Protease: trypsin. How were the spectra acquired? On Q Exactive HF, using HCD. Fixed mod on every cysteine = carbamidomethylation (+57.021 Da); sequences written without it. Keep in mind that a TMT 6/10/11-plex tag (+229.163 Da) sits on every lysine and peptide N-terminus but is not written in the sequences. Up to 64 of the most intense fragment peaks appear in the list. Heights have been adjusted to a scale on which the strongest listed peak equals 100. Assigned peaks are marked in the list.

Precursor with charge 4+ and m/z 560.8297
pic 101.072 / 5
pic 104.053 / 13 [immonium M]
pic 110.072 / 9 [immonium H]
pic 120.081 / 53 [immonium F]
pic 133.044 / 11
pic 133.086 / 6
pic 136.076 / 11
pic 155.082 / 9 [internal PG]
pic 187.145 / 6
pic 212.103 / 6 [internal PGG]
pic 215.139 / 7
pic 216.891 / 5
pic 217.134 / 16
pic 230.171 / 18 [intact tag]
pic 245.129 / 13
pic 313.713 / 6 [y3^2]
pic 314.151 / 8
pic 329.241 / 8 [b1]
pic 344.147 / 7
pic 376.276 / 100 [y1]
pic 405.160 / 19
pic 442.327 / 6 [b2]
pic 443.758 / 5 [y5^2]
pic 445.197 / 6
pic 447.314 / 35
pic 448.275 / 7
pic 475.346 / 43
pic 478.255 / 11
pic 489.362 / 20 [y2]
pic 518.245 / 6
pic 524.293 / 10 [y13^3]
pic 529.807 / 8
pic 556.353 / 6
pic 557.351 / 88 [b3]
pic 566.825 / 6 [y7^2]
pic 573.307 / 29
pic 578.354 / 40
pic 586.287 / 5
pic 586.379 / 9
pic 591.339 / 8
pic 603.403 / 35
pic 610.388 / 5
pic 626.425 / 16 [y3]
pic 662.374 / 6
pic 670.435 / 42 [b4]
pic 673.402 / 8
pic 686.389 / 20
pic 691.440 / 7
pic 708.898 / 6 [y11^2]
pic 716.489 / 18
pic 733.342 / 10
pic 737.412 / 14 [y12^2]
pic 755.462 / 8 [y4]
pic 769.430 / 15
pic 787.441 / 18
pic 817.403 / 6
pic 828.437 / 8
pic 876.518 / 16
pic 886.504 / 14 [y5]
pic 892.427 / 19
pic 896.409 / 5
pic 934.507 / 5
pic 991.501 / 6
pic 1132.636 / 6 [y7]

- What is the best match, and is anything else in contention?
  * VIDLPGGGAVFVMEHLK [99%]

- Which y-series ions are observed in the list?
  y1, y2, y3, y4, y5, y7, y11, y12 and y13.

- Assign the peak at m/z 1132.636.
  The signal at m/z 1132.636 is annotated y7: the last 7 residues (FVMEHLK), charge 1+.